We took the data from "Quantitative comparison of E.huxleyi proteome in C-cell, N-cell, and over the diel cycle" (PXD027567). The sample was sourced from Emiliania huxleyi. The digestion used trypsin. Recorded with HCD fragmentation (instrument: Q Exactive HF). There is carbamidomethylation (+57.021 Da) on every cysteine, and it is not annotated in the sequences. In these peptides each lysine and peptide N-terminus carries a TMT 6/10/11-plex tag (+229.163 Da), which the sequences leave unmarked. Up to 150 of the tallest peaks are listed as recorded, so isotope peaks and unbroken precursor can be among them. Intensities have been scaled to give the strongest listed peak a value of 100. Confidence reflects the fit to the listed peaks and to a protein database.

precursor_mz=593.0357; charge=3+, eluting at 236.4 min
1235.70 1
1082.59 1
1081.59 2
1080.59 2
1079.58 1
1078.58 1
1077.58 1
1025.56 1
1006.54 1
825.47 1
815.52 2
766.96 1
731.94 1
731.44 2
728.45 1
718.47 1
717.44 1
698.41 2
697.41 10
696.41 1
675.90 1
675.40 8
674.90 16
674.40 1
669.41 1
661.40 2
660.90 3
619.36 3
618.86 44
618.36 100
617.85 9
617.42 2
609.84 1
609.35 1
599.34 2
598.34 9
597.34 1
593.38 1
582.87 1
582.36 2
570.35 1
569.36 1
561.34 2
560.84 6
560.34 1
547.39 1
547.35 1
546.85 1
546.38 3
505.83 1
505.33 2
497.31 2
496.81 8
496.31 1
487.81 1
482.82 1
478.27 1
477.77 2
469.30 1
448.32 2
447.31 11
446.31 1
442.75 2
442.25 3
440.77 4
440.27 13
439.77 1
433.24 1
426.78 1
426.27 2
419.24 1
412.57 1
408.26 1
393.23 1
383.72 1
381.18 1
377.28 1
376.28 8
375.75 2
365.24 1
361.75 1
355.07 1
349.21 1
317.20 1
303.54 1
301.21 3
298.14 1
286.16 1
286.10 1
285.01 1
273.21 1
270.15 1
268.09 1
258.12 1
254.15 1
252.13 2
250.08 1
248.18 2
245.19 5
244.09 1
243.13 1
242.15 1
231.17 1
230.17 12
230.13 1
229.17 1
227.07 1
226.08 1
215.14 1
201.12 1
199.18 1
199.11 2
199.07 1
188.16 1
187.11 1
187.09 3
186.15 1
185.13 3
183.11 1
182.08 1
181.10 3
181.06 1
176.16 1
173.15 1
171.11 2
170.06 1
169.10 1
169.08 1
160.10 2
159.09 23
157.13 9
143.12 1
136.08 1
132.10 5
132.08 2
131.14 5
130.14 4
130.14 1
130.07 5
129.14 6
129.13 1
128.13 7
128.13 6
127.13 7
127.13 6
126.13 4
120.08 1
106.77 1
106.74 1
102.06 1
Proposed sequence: YKELQDIIAIL
Conf.: 99%
Modifications: only the fixed ones; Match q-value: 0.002; Protein: ATP synthase subunit beta, chloroplastic (atpB, Q4G3C8); Location: 381-391; Organism: Emiliania huxleyi; Measured neutral mass: 1776.085 Da; Termini: one end was not made by the enzyme; Stretches of unproven order: none
Interpreted peaks:
102.06: immonium E
126.13: reporter ion
127.13: reporter ion
127.13: reporter ion
128.13: reporter ion
128.13: reporter ion
129.13: reporter ion
129.14: reporter ion
130.14: reporter ion
130.14: reporter ion
131.14: reporter ion
132.10: y1
136.08: immonium Y
157.13: IA-28 internal
185.13: IA internal
215.14: EL-28 internal
230.17: whole tag
231.17: whole tag 13C
242.15: LQ internal
243.13: EL internal
244.09: QD internal
245.19: y2
365.24: a1
375.75: b2^2
393.23: b1
440.27: b3^2
440.77: b3^2 13C
487.81: b4-18^2
496.81: b4^2
497.31: b4^2 13C
560.84: b5^2
561.34: b5^2 13C
609.35: b6-18^2
609.84: b6-17^2
618.36: b6^2
618.86: b6^2 13C
619.36: b6^2 13C2
674.90: b7^2
675.40: b7^2 13C
675.90: b7^2 13C2
728.45: KELQ internal
731.44: b8^2
731.94: b8^2 13C
766.96: b9^2
1235.70: b6